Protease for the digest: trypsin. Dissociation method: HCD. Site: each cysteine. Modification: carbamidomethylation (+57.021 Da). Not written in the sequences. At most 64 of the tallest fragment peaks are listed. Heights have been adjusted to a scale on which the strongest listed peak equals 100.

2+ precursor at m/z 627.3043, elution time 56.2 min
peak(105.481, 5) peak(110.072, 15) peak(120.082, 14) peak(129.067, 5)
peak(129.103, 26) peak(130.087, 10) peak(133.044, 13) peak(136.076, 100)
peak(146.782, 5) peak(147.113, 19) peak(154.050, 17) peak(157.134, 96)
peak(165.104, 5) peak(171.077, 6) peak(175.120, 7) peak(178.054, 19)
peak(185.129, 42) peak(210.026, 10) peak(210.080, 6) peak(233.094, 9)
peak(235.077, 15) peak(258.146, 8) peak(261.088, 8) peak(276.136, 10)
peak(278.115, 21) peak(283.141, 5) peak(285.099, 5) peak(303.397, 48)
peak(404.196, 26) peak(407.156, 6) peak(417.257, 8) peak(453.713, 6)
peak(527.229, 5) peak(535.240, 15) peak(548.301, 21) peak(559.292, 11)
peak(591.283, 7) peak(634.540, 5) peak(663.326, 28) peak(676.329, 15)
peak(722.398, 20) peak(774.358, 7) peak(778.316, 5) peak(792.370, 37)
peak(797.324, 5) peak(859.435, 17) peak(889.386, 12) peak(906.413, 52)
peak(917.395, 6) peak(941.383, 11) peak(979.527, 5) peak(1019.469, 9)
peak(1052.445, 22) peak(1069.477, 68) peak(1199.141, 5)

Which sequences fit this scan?
1) AIYNEDMNRK (prob. 0.99)

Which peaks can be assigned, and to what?
- y1, 147.113
- y3, 417.257
- y4, 548.301
- y5, 663.326
- y6, 792.370
- y7, 906.413
- y7^2, 453.713
- y8, 1069.477
- y8^2, 535.240
- b2, 185.129
- b5, 591.283
- y1-H2O, 129.103
- y1-NH3, 130.087
- y6-H2O, 774.358
- y7-NH3, 889.386
- y8-NH3, 1052.445
- a2, 157.134
- internal YN, 278.115
- internal YNE, 407.156
- immonium Y, 136.076

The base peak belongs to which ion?
The ion at m/z 136.076 is immonium Y, corresponding to the immonium ion of tyrosine.

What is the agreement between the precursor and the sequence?
Expected m/z 627.3008; deviation +5.6 ppm.

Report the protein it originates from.
Mitochondrial ribosomal protein S21, isoform A (mRpS21, Q8I0J3), residues 61 to 70.

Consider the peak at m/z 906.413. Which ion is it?
The peak at m/z 906.413 comes from y7, that is, the last 7 residues (NEDMNRK), charge 1+.